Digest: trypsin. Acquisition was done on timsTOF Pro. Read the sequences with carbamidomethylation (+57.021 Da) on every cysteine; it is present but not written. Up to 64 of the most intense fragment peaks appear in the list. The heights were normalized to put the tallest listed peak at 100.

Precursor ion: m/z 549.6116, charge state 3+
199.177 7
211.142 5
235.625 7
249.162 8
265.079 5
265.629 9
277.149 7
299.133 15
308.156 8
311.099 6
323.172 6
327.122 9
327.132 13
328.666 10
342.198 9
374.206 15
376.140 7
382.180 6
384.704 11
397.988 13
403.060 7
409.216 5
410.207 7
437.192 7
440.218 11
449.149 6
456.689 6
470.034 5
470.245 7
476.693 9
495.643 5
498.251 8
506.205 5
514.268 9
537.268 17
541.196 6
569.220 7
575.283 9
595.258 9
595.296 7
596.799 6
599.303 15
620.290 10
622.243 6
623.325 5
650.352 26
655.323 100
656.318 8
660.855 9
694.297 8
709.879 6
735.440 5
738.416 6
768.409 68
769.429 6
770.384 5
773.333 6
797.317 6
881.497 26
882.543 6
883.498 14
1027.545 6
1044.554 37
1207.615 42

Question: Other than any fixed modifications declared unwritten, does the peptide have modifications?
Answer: No.

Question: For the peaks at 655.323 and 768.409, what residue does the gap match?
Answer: The gap is 113.086, which matches leucine or isoleucine (L/I), residue mass 113.084.

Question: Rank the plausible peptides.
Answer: NDPLYYIIGQHSAR
Certainty: 0.99

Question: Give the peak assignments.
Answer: internal-PL (211.142), y(4)²⁺ (235.625), a(3) (299.133), b(3) (327.132), internal-PLY (374.206), y(7)²⁺ (384.704), b(4) (440.218), y(4) (470.245), y(9)-NH3²⁺ (514.268), internal-PLYY (537.268), internal-PLYYI (650.352), y(6) (655.323), y(11)²⁺ (660.855), y(7) (768.409), y(8) (881.497), y(9) (1044.554), y(10) (1207.615)

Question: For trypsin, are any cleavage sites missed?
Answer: It has none.

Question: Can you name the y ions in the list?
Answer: y4, y6, y7, y8, y9, y10 and y11.

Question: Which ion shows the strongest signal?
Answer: The identity of the m/z 655.323 peak is y(6): the last 6 residues (GQHSAR), charge 1+.

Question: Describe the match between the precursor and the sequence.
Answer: The calculated m/z equals 549.6144; accordingly, the error equals -5.0 ppm.